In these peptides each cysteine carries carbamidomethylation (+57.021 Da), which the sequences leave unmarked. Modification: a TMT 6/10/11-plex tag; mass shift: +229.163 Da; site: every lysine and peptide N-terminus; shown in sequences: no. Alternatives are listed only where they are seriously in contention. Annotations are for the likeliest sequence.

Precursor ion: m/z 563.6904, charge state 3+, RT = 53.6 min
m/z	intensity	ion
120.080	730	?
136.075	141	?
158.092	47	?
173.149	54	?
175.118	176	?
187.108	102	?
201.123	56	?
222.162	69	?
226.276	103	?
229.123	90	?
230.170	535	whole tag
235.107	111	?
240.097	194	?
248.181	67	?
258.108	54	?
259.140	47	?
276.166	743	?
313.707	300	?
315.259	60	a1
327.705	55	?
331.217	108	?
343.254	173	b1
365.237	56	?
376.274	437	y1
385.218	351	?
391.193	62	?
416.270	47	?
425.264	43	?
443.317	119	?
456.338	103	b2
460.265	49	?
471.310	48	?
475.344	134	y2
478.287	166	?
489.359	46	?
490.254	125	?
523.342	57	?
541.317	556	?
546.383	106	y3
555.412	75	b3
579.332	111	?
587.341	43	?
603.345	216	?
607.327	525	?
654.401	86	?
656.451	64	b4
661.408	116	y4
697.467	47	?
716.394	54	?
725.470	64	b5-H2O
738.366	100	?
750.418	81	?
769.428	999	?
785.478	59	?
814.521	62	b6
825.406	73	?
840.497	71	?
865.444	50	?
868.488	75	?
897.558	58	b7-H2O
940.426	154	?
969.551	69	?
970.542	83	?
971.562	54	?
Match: LIVTSATLDAVK
Estimated confidence: strong, 90%
Modifications: only the fixed ones; Chemical formula: C71[13C]8H139N15[15N]2O22; Explained intensity: 20%; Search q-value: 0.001; From protein: ATP-dependent RNA helicase DHX8 (DHX8, Q14562); Species: Homo sapiens

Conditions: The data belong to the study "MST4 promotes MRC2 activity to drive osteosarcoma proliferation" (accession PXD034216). The sample was obtained from Homo sapiens. Recorded for this sample: strain: SaOS-2; material: osteosarcoma cells; tmt mix: MST4 overexpression and empty vector control, three replicates each. Proteins were cut into peptides with trypsin. Instrument: Orbitrap Fusion, HCD.